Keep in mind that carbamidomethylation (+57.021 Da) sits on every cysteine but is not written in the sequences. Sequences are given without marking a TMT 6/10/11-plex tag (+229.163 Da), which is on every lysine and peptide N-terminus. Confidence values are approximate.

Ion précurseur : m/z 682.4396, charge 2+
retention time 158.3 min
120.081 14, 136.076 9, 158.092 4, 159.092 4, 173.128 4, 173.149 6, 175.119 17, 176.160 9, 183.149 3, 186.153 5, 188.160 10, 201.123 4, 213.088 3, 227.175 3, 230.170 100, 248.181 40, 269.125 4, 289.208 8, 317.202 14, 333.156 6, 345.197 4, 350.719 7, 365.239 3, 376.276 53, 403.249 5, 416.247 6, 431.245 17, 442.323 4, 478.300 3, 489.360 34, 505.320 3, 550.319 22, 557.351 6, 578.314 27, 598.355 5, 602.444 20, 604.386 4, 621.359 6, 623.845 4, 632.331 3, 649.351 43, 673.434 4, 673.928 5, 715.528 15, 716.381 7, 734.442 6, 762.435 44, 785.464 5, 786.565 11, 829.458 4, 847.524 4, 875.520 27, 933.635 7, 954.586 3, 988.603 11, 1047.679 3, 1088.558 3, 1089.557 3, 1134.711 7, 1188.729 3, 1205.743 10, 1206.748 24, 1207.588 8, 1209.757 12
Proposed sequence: SNFALLLK
Estimated confidence: 0.99
Theoretical neutral mass: 1362.8641 Da
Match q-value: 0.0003
Measured neutral mass: 1362.865 Da
Order taken from the database: none
Peak assignments: 120.081 imm(F); 227.175 int. LL; 230.170 cleaved tag; 289.208 a1; 317.202 b1; 333.156 int. NFA; 376.276 y1; 403.249 a2; 431.245 b2; 489.360 y2; 550.319 a3; 578.314 b3; 602.444 y3; 621.359 a4; 632.331 b4-17; 649.351 b4; 673.434 prec-18^2; 673.928 prec-17^2; 715.528 y4; 734.442 a5; 762.435 b5; 786.565 y5; 847.524 a6; 875.520 b6; 933.635 y6; 988.603 b7; 1047.679 y7

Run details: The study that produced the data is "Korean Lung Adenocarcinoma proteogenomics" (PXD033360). The sample is from Homo sapiens. Sample details: material: lung tissue; clinical group: never-smoker lung adenocarcinoma without EGFR or ALK alteration; extract: tryptic peptides, high-pH reversed-phase fraction, global proteome; fraction: 5. The protease used was trypsin. For these measurements the instrument was Q Exactive and fragmentation was done by HCD.